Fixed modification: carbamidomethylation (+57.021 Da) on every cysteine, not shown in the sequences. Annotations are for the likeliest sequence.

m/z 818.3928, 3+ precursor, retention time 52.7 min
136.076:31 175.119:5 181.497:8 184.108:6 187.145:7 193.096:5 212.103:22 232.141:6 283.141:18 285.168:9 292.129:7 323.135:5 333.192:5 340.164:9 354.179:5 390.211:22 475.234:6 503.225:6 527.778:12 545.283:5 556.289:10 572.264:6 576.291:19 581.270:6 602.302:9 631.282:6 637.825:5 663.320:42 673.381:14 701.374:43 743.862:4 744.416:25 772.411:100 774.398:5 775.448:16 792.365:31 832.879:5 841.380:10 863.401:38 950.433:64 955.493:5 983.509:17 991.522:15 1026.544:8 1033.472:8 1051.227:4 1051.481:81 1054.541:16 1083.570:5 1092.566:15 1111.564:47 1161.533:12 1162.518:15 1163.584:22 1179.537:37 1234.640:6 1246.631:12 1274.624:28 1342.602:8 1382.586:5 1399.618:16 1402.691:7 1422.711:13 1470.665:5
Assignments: y(1)+ = 175.119 | y(2)+ = 232.141 | y(3)+ = 333.192 | y(4)+ = 390.211 | y(5)+ = 576.291 | y(6)+ = 663.320 | y(7)+ = 792.365 | y(8)+ = 863.401 | y(9)+ = 950.433 | y(10)+ = 1051.481 | y(11)+ = 1179.537 | y(12)+ = 1342.602 | y(13)+ = 1399.618 | y(14)+ = 1470.665 | y(16)++ = 841.380 | b(2)+ = 285.168 | b(4)+ = 545.283 | b(5)+ = 602.302 | b(6)+ = 701.374 | b(7)+ = 772.411 | b(9)+ = 983.509 | b(10)+ = 1054.541 | b(10)++ = 527.778 | b(11)+ = 1111.564 | b(11)++ = 556.289 | b(12)+ = 1274.624 | b(12)++ = 637.825 | b(13)+ = 1402.691 | y(10)-H2O+ = 1033.472 | y(11)-H2O+ = 1161.533 | y(11)-NH3+ = 1162.518 | y(11)-H2O++ = 581.270 | y(13)-NH3+ = 1382.586 | y(16)-NH3++ = 832.879 | b(14)-NH3++ = 743.862 | a(6)+ = 673.381 | a(7)+ = 744.416 | a(10)+ = 1026.544 | a(11)+ = 1083.570 | a(12)+ = 1246.631 | int PN-CO = 184.108 | int PN = 212.103 | int APN = 283.141 | int YQ = 292.129 | int PNAG = 340.164 | int APNA = 354.179 | int PNAGY = 503.225 | int PNAGYQ = 631.282 | Imm-Y = 136.076
Best candidate: RQPYGVAPNAGYQTSAESWGTGR [very high]
Modifications: none; Elemental formula: C106H157N33O35; Matched intensity: 87%; Source protein: Ribosomal protein RPL4 (RPL4, S8ESF3); Species: Toxoplasma gondii; Order not fixed by the main ion series: R1-Q2, P3-Y4, P8-N9

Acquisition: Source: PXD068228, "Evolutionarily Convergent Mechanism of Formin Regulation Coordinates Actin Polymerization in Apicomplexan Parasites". Taxon: Toxoplasma gondii ME49. Conditions of this sample: strain: ME49; extract: in-gel tryptic digest. Enzymatic digestion was performed using trypsin. Data acquired on Orbitrap Eclipse.